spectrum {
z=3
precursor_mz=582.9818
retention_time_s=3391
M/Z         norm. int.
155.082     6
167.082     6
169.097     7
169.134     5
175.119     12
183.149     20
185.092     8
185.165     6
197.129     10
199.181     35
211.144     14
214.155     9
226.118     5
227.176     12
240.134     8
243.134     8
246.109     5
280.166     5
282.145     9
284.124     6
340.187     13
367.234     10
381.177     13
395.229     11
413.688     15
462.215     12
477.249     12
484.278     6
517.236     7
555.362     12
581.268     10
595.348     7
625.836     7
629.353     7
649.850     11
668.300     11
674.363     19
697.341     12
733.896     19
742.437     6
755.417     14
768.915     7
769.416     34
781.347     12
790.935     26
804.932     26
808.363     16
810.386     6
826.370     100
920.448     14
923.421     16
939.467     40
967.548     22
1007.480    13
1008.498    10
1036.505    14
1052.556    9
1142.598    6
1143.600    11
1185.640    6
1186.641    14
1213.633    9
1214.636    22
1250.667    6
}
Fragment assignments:
y1 +R: 175.119
y5: 629.353
y6 +L: 742.437
y8 +PQ: 967.548
y8++: 484.278
y11 +PAD: 1250.667
y11++: 625.836
y12++ +P: 674.363
a2: 214.155
Match: QLSAPPADPQLFHVAR (prob. 90%)
Mods: none
Formula: C79H123N23O22
Precursor mass error: +1.3 ppm
Cleavages seen: 6 of 15
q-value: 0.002
Observed mass: 1745.924 Da

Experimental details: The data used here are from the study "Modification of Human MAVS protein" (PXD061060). This one is from Homo sapiens. The proteins underwent trypsin digestion. Spectra were acquired by HCD fragmentation; the instrument was Orbitrap Exploris 480.